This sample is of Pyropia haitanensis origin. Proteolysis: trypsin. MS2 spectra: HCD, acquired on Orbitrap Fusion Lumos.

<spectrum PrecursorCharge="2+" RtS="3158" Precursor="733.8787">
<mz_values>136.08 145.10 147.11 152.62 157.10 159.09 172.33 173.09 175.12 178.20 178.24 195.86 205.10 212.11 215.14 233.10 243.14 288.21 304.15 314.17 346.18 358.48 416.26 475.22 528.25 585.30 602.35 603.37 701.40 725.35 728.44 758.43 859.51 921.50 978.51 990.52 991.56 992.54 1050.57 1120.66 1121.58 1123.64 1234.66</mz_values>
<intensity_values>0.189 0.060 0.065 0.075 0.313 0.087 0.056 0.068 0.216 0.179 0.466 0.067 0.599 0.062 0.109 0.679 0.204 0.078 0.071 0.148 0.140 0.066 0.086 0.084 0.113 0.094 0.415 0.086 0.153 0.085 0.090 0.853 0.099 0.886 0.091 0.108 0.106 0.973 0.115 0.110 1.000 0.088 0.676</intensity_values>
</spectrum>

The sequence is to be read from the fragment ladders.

Precursor at m/z 733.8787 and 2+, hence neutral mass 1465.743 Da.

From the C-terminus, the y series, with water plus one proton (19.018) as its origin:
y1 175.12: +156.10 = R
y2 288.21: +113.09 = L/I
y3 416.26: +128.05 = Q
y4 602.35: +186.09 = W
y5 701.40: +99.05 = V
y6 758.43: +57.03 = G
y7 921.50: +163.07 = Y
y8 992.54: +71.04 = A
y9 1121.58: +129.04 = E
y10 1234.66: +113.08 = L/I
How far from the last y ion to MH+? 232.09 = a gap (could be M + T, in either order)

With a proton (1.007) as the starting point, the b ladder from the N-terminus reads:
b2 233.10: +232.09 = a gap (could be M + T, in either order)
b3 346.18: +113.08 = L/I
b4 475.22: +129.04 = E

What the steps support is (232.09 Da)LEAYGVWQLR; they leave the rest open. Any L could be I.

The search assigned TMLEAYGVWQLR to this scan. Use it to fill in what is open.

TM weighs 232.088, for the gap of 232.09.
Its calculated mass is 1465.739 Da, and the precursor gives 1465.743.

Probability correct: 99%
Fragment assignments:
- immonium Y, 136.08
- int. GV, 157.10
- immonium W, 159.09
- y(1), 175.12
- a(2), 205.10
- int. LE-CO, 215.14
- b(2), 233.10
- int. LE, 243.14
- y(2), 288.21
- int. LEA, 314.17
- b(3), 346.18
- y(3), 416.26
- b(4), 475.22
- b(5)-H2O, 528.25
- y(4), 602.35
- y(5), 701.40
- p-NH3^2+, 725.35
- y(6), 758.43
- y(7), 921.50
- y(8), 992.54
- y(9), 1121.58
- y(10), 1234.66